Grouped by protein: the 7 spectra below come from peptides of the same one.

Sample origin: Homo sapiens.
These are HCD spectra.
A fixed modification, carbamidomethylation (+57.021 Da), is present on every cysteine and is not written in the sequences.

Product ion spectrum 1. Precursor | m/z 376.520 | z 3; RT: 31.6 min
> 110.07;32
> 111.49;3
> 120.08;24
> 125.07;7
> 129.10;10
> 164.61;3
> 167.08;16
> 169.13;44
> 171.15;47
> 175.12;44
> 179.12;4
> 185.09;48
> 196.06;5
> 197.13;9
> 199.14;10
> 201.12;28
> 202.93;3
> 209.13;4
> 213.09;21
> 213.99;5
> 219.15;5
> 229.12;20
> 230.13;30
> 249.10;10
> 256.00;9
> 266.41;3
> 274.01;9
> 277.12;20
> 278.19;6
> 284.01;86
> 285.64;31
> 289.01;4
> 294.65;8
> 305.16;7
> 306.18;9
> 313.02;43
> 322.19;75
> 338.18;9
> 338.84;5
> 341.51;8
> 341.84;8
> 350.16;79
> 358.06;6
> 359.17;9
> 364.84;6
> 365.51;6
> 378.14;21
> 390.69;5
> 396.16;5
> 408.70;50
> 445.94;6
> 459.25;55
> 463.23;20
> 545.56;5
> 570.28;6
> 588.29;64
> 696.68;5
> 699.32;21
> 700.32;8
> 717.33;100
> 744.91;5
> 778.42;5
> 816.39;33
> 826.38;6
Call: DPVVEEHFR
Probability: 99%
Ion assignments:
> 110.07;32 (H immonium)
> 111.49;3 (none)
> 120.08;24 (F immonium)
> 125.07;7 (none)
> 129.10;10 (none)
> 164.61;3 (none)
> 167.08;16 (none)
> 169.13;44 (int. PV-CO)
> 171.15;47 (int. VV-CO)
> 175.12;44 (y1)
> 179.12;4 (none)
> 185.09;48 (a2)
> 196.06;5 (none)
> 197.13;9 (int. PV)
> 199.14;10 (int. VV)
> 201.12;28 (int. VE-CO)
> 202.93;3 (none)
> 209.13;4 (none)
> 213.09;21 (b2)
> 213.99;5 (none)
> 219.15;5 (none)
> 229.12;20 (int. VE)
> 230.13;30 (y3^2)
> 249.10;10 (none)
> 256.00;9 (none)
> 266.41;3 (none)
> 274.01;9 (none)
> 277.12;20 (none)
> 278.19;6 (none)
> 284.01;86 (none)
> 285.64;31 (y4-H2O^2)
> 289.01;4 (none)
> 294.65;8 (y4^2)
> 305.16;7 (y2-NH3)
> 306.18;9 (none)
> 313.02;43 (none)
> 322.19;75 (y2)
> 338.18;9 (y8^3)
> 338.84;5 (none)
> 341.51;8 (none)
> 341.84;8 (none)
> 350.16;79 (y5-H2O^2)
> 358.06;6 (none)
> 359.17;9 (y5^2)
> 364.84;6 (none)
> 365.51;6 (none)
> 378.14;21 (none)
> 390.69;5 (none)
> 396.16;5 (none)
> 408.70;50 (y6^2)
> 445.94;6 (none)
> 459.25;55 (y3)
> 463.23;20 (none)
> 545.56;5 (none)
> 570.28;6 (y4-H2O)
> 588.29;64 (y4)
> 696.68;5 (none)
> 699.32;21 (y5-H2O)
> 700.32;8 (none)
> 717.33;100 (y5)
> 744.91;5 (none)
> 778.42;5 (none)
> 816.39;33 (y6)
> 826.38;6 (none)

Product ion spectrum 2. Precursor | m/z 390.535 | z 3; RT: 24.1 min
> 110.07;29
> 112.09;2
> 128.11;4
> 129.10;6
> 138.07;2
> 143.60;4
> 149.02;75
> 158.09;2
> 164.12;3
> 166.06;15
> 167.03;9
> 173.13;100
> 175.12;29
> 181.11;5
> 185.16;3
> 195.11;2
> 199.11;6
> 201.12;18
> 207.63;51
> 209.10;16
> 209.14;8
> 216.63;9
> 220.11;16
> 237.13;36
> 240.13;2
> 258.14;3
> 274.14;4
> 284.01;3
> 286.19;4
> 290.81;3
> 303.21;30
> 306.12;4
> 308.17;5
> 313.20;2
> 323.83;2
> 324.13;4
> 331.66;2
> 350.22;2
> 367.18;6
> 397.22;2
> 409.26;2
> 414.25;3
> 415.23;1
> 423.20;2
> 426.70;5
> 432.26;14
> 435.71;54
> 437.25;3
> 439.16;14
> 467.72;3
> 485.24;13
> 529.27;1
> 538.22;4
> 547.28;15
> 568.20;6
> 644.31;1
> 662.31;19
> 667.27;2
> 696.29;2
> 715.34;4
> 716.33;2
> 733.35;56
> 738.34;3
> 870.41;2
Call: SLVHADDEKR
Probability: 99%
Ion assignments:
> 110.07;29 (H immonium)
> 112.09;2 (R-NH3 immonium)
> 128.11;4 (none)
> 129.10;6 (none)
> 138.07;2 (none)
> 143.60;4 (y2-NH3^2)
> 149.02;75 (none)
> 158.09;2 (y1-NH3)
> 164.12;3 (none)
> 166.06;15 (none)
> 167.03;9 (none)
> 173.13;100 (a2)
> 175.12;29 (y1)
> 181.11;5 (int. HA-CO)
> 185.16;3 (none)
> 195.11;2 (none)
> 199.11;6 (none)
> 201.12;18 (b2)
> 207.63;51 (y3-H2O^2)
> 209.10;16 (int. HA)
> 209.14;8 (int. VH-CO)
> 216.63;9 (y3^2)
> 220.11;16 (none)
> 237.13;36 (int. VH)
> 240.13;2 (int. EK-H2O)
> 258.14;3 (int. EK)
> 274.14;4 (y4^2)
> 284.01;3 (none)
> 286.19;4 (y2-NH3)
> 290.81;3 (y7^3)
> 303.21;30 (y2)
> 306.12;4 (none)
> 308.17;5 (int. VHA)
> 313.20;2 (none)
> 323.83;2 (y8^3)
> 324.13;4 (int. HAD)
> 331.66;2 (y5^2)
> 350.22;2 (int. LVH)
> 367.18;6 (y6^2)
> 397.22;2 (none)
> 409.26;2 (a4)
> 414.25;3 (y3-H2O)
> 415.23;1 (y3-NH3)
> 423.20;2 (int. VHAD)
> 426.70;5 (y7-H2O^2)
> 432.26;14 (y3)
> 435.71;54 (y7^2)
> 437.25;3 (b4)
> 439.16;14 (int. HADD)
> 467.72;3 (none)
> 485.24;13 (y8^2)
> 529.27;1 (y4-H2O)
> 538.22;4 (none)
> 547.28;15 (y4)
> 568.20;6 (none)
> 644.31;1 (none)
> 662.31;19 (y5)
> 667.27;2 (none)
> 696.29;2 (none)
> 715.34;4 (y6-H2O)
> 716.33;2 (none)
> 733.35;56 (y6)
> 738.34;3 (b7)
> 870.41;2 (y7)

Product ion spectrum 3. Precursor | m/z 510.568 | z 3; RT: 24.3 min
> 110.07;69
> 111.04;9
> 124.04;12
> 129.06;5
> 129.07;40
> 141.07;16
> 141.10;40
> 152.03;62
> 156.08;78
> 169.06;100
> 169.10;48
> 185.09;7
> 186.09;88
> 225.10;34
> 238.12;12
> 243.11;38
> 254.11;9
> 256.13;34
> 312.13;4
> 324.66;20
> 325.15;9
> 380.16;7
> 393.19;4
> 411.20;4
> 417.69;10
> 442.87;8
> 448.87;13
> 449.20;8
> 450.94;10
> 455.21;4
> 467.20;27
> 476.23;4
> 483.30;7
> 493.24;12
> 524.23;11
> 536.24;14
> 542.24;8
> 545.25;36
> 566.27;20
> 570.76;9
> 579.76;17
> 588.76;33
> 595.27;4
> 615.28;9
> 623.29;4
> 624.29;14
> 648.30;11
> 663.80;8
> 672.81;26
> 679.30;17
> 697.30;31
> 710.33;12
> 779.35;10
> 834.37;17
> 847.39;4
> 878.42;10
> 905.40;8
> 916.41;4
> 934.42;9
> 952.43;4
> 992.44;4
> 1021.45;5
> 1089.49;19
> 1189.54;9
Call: GQPASPSAHMVSHSH
Probability: 99%
Ion assignments:
> 110.07;69 (H immonium)
> 111.04;9 (none)
> 124.04;12 (none)
> 129.06;5 (none)
> 129.07;40 (none)
> 141.07;16 (none)
> 141.10;40 (int. PA-CO)
> 152.03;62 (none)
> 156.08;78 (y1)
> 169.06;100 (b2-NH3)
> 169.10;48 (int. PA)
> 185.09;7 (int. SP)
> 186.09;88 (b2)
> 225.10;34 (y2-H2O)
> 238.12;12 (int. PAS-H2O)
> 243.11;38 (y2)
> 254.11;9 (none)
> 256.13;34 (int. PAS)
> 312.13;4 (int. SHS)
> 324.66;20 (none)
> 325.15;9 (none)
> 380.16;7 (y3)
> 393.19;4 (int. PSAH)
> 411.20;4 (int. VSHS)
> 417.69;10 (y7^2)
> 442.87;8 (none)
> 448.87;13 (y13^3)
> 449.20;8 (none)
> 450.94;10 (none)
> 455.21;4 (int. HMVS)
> 467.20;27 (y4)
> 476.23;4 (none)
> 483.30;7 (none)
> 493.24;12 (none)
> 524.23;11 (int. PSAHM)
> 536.24;14 (y10-H2O^2)
> 542.24;8 (none)
> 545.25;36 (y10^2)
> 566.27;20 (y5)
> 570.76;9 (none)
> 579.76;17 (y11-H2O^2)
> 588.76;33 (y11^2)
> 595.27;4 (none)
> 615.28;9 (y12-H2O^2)
> 623.29;4 (int. PSAHMV)
> 624.29;14 (y12^2)
> 648.30;11 (none)
> 663.80;8 (y13-H2O^2)
> 672.81;26 (y13^2)
> 679.30;17 (b8-NH3)
> 697.30;31 (y6)
> 710.33;12 (none)
> 779.35;10 (none)
> 834.37;17 (y7)
> 847.39;4 (none)
> 878.42;10 (none)
> 905.40;8 (y8)
> 916.41;4 (none)
> 934.42;9 (none)
> 952.43;4 (none)
> 992.44;4 (y9)
> 1021.45;5 (none)
> 1089.49;19 (y10)
> 1189.54;9 (none)

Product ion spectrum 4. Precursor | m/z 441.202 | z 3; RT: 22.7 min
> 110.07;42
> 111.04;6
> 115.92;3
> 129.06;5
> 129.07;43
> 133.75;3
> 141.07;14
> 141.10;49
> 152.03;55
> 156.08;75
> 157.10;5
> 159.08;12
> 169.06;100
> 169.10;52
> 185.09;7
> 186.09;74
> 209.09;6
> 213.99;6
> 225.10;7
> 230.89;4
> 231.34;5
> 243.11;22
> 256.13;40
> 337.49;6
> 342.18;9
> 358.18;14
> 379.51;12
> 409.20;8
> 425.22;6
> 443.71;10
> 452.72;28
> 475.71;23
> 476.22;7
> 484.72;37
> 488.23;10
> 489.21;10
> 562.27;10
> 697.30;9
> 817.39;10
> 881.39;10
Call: GQPASPSAHM[Oxidation]VSH
Probability: 99%
Ion assignments:
> 110.07;42 (H immonium)
> 111.04;6 (none)
> 115.92;3 (none)
> 129.06;5 (none)
> 129.07;43 (none)
> 133.75;3 (none)
> 141.07;14 (int. AS-H2O)
> 141.10;49 (int. PA-CO)
> 152.03;55 (none)
> 156.08;75 (y1)
> 157.10;5 (int. SP-CO)
> 159.08;12 (int. AS)
> 169.06;100 (b2-NH3)
> 169.10;52 (int. PA)
> 185.09;7 (int. SP)
> 186.09;74 (b2)
> 209.09;6 (none)
> 213.99;6 (none)
> 225.10;7 (y2-H2O)
> 230.89;4 (none)
> 231.34;5 (none)
> 243.11;22 (y2)
> 256.13;40 (int. PAS)
> 337.49;6 (none)
> 342.18;9 (y3)
> 358.18;14 (none)
> 379.51;12 (y11^3)
> 409.20;8 (none)
> 425.22;6 (y4-CH4SO)
> 443.71;10 (none)
> 452.72;28 (y9-CH4SO^2)
> 475.71;23 (y9-H2O^2)
> 476.22;7 (none)
> 484.72;37 (y9^2)
> 488.23;10 (none)
> 489.21;10 (y4)
> 562.27;10 (y5-CH4SO)
> 697.30;9 (y6)
> 817.39;10 (y8-CH4SO)
> 881.39;10 (y8)

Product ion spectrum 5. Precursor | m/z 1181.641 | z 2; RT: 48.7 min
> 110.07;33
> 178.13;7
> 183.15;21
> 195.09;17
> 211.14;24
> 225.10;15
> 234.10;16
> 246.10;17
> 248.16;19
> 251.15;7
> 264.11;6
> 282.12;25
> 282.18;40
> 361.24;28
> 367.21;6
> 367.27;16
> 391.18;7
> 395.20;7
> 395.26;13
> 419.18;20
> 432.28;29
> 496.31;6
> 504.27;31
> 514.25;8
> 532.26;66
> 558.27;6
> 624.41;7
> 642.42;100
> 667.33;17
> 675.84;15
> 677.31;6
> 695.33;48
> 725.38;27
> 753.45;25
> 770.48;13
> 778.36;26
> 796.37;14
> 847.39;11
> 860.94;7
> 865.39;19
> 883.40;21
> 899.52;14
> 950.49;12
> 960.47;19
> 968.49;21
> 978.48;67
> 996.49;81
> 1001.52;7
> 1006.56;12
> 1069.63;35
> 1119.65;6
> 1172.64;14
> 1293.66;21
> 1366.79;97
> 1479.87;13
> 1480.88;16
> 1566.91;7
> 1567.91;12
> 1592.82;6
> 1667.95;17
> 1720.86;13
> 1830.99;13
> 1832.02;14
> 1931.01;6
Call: HGSHLYTSLPSLGLEQPLALTK
Probability: 99%
Ion assignments:
> 110.07;33 (H immonium)
> 178.13;7 (none)
> 183.15;21 (int. LP-CO)
> 195.09;17 (b2)
> 211.14;24 (int. LP)
> 225.10;15 (int. SH)
> 234.10;16 (none)
> 246.10;17 (none)
> 248.16;19 (y2)
> 251.15;7 (int. HL)
> 264.11;6 (b3-H2O)
> 282.12;25 (b3)
> 282.18;40 (int. PLA)
> 361.24;28 (y3)
> 367.21;6 (none)
> 367.27;16 (none)
> 391.18;7 (a4)
> 395.20;7 (int. GSHL)
> 395.26;13 (int. PLAL)
> 419.18;20 (b4)
> 432.28;29 (y4)
> 496.31;6 (int. PLALT)
> 504.27;31 (a5)
> 514.25;8 (b5-H2O)
> 532.26;66 (b5)
> 558.27;6 (none)
> 624.41;7 (y6-H2O)
> 642.42;100 (y6)
> 667.33;17 (a6)
> 675.84;15 (b13^2)
> 677.31;6 (b6-H2O)
> 695.33;48 (b6)
> 725.38;27 (none)
> 753.45;25 (y7-NH3)
> 770.48;13 (y7)
> 778.36;26 (b7-H2O)
> 796.37;14 (b7)
> 847.39;11 (none)
> 860.94;7 (b16^2)
> 865.39;19 (b8-H2O)
> 883.40;21 (b8)
> 899.52;14 (y8)
> 950.49;12 (none)
> 960.47;19 (none)
> 968.49;21 (a9)
> 978.48;67 (b9-H2O)
> 996.49;81 (b9)
> 1001.52;7 (b19^2)
> 1006.56;12 (none)
> 1069.63;35 (y10)
> 1119.65;6 (none)
> 1172.64;14 (precursor-H2O^2)
> 1293.66;21 (b12)
> 1366.79;97 (y13)
> 1479.87;13 (y14)
> 1480.88;16 (y14 13C)
> 1566.91;7 (y15)
> 1567.91;12 (y15 13C)
> 1592.82;6 (none)
> 1667.95;17 (y16)
> 1720.86;13 (b16)
> 1830.99;13 (none)
> 1832.02;14 (none)
> 1931.01;6 (b18)

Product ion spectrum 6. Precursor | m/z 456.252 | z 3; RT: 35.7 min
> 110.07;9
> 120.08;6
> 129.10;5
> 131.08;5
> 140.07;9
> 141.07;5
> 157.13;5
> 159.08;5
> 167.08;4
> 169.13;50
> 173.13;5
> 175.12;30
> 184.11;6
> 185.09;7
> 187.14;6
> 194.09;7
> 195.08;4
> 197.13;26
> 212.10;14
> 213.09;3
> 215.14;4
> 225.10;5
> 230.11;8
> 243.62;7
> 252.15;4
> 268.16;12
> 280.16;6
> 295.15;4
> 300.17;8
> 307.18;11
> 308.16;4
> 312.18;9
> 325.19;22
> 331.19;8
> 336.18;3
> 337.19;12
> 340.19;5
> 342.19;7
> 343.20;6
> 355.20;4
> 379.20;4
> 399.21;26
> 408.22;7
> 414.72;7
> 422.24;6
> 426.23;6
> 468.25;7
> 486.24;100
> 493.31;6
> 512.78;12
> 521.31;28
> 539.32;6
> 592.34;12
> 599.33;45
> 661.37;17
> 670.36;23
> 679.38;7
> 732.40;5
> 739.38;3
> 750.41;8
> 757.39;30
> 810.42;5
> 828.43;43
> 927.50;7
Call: QTLPVASALSSHR
Probability: 99%
Ion assignments:
> 110.07;9 (H immonium)
> 120.08;6 (none)
> 129.10;5 (none)
> 131.08;5 (int. AS-CO)
> 140.07;9 (none)
> 141.07;5 (int. AS-H2O)
> 157.13;5 (none)
> 159.08;5 (int. AS)
> 167.08;4 (none)
> 169.13;50 (int. PV-CO)
> 173.13;5 (none)
> 175.12;30 (y1)
> 184.11;6 (none)
> 185.09;7 (none)
> 187.14;6 (int. TL-CO)
> 194.09;7 (none)
> 195.08;4 (none)
> 197.13;26 (int. PV)
> 212.10;14 (b2-H2O)
> 213.09;3 (b2-NH3)
> 215.14;4 (int. TL)
> 225.10;5 (int. SH)
> 230.11;8 (b2)
> 243.62;7 (y4^2)
> 252.15;4 (none)
> 268.16;12 (int. PVA)
> 280.16;6 (none)
> 295.15;4 (y2-NH3)
> 300.17;8 (y5^2)
> 307.18;11 (none)
> 308.16;4 (none)
> 312.18;9 (y2)
> 325.19;22 (b3-H2O)
> 331.19;8 (none)
> 336.18;3 (none)
> 337.19;12 (none)
> 340.19;5 (none)
> 342.19;7 (y10^3)
> 343.20;6 (b3)
> 355.20;4 (int. PVAS)
> 379.20;4 (y7^2)
> 399.21;26 (y3)
> 408.22;7 (none)
> 414.72;7 (y8^2)
> 422.24;6 (b4-H2O)
> 426.23;6 (int. PVASA)
> 468.25;7 (none)
> 486.24;100 (y4)
> 493.31;6 (none)
> 512.78;12 (y10^2)
> 521.31;28 (b5-H2O)
> 539.32;6 (b5)
> 592.34;12 (b6-H2O)
> 599.33;45 (y5)
> 661.37;17 (none)
> 670.36;23 (y6)
> 679.38;7 (b7-H2O)
> 732.40;5 (none)
> 739.38;3 (y7-H2O)
> 750.41;8 (b8-H2O)
> 757.39;30 (y7)
> 810.42;5 (y8-H2O)
> 828.43;43 (y8)
> 927.50;7 (y9)

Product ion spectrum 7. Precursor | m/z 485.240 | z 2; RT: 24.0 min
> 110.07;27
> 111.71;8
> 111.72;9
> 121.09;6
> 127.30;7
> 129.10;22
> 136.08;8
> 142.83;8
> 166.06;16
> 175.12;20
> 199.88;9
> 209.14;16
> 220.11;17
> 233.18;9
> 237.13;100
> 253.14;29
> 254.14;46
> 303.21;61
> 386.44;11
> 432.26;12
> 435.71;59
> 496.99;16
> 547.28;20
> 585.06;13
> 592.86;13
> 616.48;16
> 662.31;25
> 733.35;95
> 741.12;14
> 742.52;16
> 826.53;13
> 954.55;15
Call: VHADDEKR
Probability: 99%
Ion assignments:
> 110.07;27 (H immonium)
> 111.71;8 (none)
> 111.72;9 (none)
> 121.09;6 (none)
> 127.30;7 (none)
> 129.10;22 (none)
> 136.08;8 (none)
> 142.83;8 (none)
> 166.06;16 (none)
> 175.12;20 (y1)
> 199.88;9 (none)
> 209.14;16 (a2)
> 220.11;17 (none)
> 233.18;9 (none)
> 237.13;100 (b2)
> 253.14;29 (none)
> 254.14;46 (none)
> 303.21;61 (y2)
> 386.44;11 (none)
> 432.26;12 (y3)
> 435.71;59 (y7^2)
> 496.99;16 (none)
> 547.28;20 (y4)
> 585.06;13 (none)
> 592.86;13 (none)
> 616.48;16 (none)
> 662.31;25 (y5)
> 733.35;95 (y6)
> 741.12;14 (none)
> 742.52;16 (none)
> 826.53;13 (none)
> 954.55;15 (none)

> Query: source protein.
Transcription cofactor vestigial-like protein 4 (VGLL4, Q14135).

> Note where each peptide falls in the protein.
SLVHADDEKR (13-22), VHADDEKR (15-22), QTLPVASALSSHR (33-45), HGSHLYTSLPSLGLEQPLALTK (116-137), DPVVEEHFR (206-214), GQPASPSAHMVSH (270-282), GQPASPSAHMVSHSH (270-284).

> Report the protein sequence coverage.
covered=69; length=290 residues; coverage=24%